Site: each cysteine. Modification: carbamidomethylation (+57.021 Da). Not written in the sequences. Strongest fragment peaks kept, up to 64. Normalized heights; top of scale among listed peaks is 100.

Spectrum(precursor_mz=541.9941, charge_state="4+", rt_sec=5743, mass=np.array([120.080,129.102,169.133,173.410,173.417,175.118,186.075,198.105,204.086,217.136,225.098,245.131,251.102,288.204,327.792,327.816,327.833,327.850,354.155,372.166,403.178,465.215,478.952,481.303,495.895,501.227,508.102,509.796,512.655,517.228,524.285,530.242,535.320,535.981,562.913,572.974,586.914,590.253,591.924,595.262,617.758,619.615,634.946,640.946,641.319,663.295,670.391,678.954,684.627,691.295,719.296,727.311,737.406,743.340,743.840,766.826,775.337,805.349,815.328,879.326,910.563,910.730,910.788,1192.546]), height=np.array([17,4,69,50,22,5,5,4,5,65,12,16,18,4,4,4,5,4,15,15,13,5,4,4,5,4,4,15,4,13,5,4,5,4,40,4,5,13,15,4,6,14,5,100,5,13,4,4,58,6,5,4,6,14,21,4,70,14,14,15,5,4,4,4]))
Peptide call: LMFSHPAFNQLCEHMM(ox)R 50% / LMFSHPAFNQLCEHM(ox)MR 45%
Protein match: FAST kinase domain-containing protein 2, mitochondrial (FASTKD2, Q9NYY8)
Location: 206-222
Precursor neutral mass: 2163.947 Da
Peak labels for the leading candidate: 640.946 is y(15)³⁺ | 775.337 is y(12)²⁺ | 217.136 is a(2) | 684.627 is y(16)³⁺ | 562.913 is y(13)³⁺ | 743.840 is y(12)-CH4SO²⁺ isotope | 120.080 is imm F | 245.131 is b(2) | 879.326 is y(6) | 372.166 is internal-FSH | 354.155 is internal-FSH-H2O | 591.924 is y(14)³⁺ | 743.340 is y(12)-CH4SO²⁺ | 815.328 is y(6)-CH4SO | 590.253 is y(4) | 517.228 is y(12)³⁺ | 225.098 is internal-SH | 691.295 is y(10)²⁺ | 617.758 is y(9)²⁺ | 719.296 is y(5) | 175.118 is y(1) | 766.826 is y(12)-NH3²⁺

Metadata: Sample species: Homo sapiens. The sample: material: cells; extract: tryptic digest, VVA lectin enrichment (Tn glycopeptides). The proteins underwent trypsin digestion. The peptide ions were fragmented by HCD; the mass spectrometer was Orbitrap Fusion.